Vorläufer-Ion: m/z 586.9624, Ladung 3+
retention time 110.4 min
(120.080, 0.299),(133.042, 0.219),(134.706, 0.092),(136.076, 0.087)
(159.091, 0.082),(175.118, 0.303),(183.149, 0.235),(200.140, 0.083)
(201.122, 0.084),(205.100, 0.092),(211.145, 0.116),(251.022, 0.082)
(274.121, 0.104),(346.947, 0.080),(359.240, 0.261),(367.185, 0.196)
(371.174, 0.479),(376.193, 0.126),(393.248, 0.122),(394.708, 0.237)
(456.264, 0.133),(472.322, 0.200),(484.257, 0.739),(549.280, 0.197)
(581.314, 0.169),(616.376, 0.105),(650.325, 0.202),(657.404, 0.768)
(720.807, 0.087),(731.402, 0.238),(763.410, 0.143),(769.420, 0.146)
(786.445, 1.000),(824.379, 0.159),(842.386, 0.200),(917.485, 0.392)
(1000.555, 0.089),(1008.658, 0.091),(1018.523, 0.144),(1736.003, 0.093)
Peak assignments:
133.042  imm C(cam)
175.118  y1
183.149  a2
211.145  b2
274.121  int. IC(cam)
359.240  y3
371.174  b3
456.264  a4
472.322  y4
484.257  b4
581.314  b5
657.404  y6
769.420  y7-NH3
786.445  y7
824.379  b7-H2O
842.386  b7
917.485  y8
1018.523  y9
Assignment: PIC(cam)LPC(cam)TMEANLALR
Certainty: high
Modifications: carbamidomethylation on C3 and carbamidomethylation on C6 | Formula: C74H127N21O22S3 | Error: +1.5 ppm | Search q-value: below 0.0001 | Source protein: Complement C2 (C2, P06681) | Protein positions: 579-593 | Order taken from the database: P1-I2, A10-N11, A13-L14

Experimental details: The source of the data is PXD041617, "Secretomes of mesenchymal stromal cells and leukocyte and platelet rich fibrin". Sample: Homo sapiens. Sample details: material: L-PRF conditioned medium; extract: conditioned medium, 3 kDa ultrafiltration. The sample was digested using trypsin. These are HCD spectra acquired on LTQ Orbitrap Elite.